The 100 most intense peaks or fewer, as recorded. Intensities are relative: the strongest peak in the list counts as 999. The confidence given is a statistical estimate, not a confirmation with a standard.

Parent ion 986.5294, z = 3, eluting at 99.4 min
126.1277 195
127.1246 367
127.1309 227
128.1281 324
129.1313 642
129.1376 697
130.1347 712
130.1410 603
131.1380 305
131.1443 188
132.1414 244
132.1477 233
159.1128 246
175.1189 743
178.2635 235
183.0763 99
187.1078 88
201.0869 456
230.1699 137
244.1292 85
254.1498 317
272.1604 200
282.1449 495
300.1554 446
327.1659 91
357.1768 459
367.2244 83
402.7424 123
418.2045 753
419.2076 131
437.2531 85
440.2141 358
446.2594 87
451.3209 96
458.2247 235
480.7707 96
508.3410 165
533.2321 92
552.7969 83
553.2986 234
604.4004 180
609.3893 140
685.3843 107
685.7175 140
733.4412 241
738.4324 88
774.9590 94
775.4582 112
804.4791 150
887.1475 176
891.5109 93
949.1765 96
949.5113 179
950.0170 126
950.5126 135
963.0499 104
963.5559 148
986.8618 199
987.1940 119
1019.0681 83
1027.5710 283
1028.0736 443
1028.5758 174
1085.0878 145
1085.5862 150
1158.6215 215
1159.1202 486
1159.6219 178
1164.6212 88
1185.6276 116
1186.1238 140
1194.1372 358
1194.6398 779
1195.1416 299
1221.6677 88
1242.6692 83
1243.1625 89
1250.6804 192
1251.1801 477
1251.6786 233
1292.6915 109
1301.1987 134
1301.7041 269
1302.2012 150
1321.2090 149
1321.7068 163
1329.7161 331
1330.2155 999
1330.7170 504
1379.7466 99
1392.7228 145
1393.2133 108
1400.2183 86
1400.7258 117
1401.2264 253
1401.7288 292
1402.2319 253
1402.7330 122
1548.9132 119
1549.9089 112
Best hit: [Acetyl]-ASVGTLAFDEYGRPFLIIK[TMTpro]DQDR - secure, 99%
PTMs: acetylation on the N-terminus and a TMTpro tag on K19
Matched intensity: 76%
Bond coverage: 13 of 22
Species: Mus musculus
Measured neutral mass: 2956.566 Da
Order taken from the database: A1-S2, Y11-R13, P14-K19, Q21-D22
Peak assignments:
- y1, 175.1189
- y3, 418.2045
- y4, 533.2321
- y10, 1548.9132
- y10^2, 774.9590
- y13^2, 963.0499
- y14^2, 1027.5710
- y15^2, 1085.0878
- y16^2, 1158.6215
- y17^2, 1194.1372
- y18^2, 1250.6804
- y19^2, 1301.1987
- y20^2, 1329.7161
- b2, 201.0869
- b3, 300.1554
- b4, 357.1768
- b5, 458.2247
- y17-NH3^2, 1185.6276
- y19-NH3^2, 1292.6915
- y20-NH3^2, 1321.2090
- b2-H2O, 183.0763
- b3-H2O, 282.1449
- b5-H2O, 440.2141
- b6-H2O, 553.2986
- a3, 272.1604
- int(SV-CO), 159.1128
- int(SV), 187.1078
- int(SVG), 244.1292
- reporter, 126.1277
- reporter, 127.1246
- reporter, 127.1309
- reporter, 128.1281
- reporter, 129.1313
- reporter, 129.1376
- reporter, 130.1347
- reporter, 130.1410
- reporter, 131.1380
- reporter, 131.1443
- reporter, 132.1414
- reporter, 132.1477
- y3+i, 419.2076
- y10^2+i, 775.4582
- y13^2+i, 963.5559
- y14^2+i, 1028.0736
- y14^2+2i, 1028.5758
- y15^2+i, 1085.5862
- y16^2+i, 1159.1202
- y16^2+2i, 1159.6219
- y17-NH3^2+i, 1186.1238
- y17^2+i, 1194.6398
- y17^2+2i, 1195.1416
- y18^2+i, 1251.1801
- y18^2+2i, 1251.6786
- y19^2+i, 1301.7041
- y19^2+2i, 1302.2012
- y20-NH3^2+i, 1321.7068
- y20^2+i, 1330.2155
- y20^2+2i, 1330.7170
- y10+i, 1549.9089

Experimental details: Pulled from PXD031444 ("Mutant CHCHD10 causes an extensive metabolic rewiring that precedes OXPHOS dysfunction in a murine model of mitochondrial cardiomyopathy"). The biological source of the sample is Mus musculus. Experimental condition: material: heart. Peptides were produced with trypsin as the protease. These are HCD spectra acquired on Orbitrap Fusion Lumos.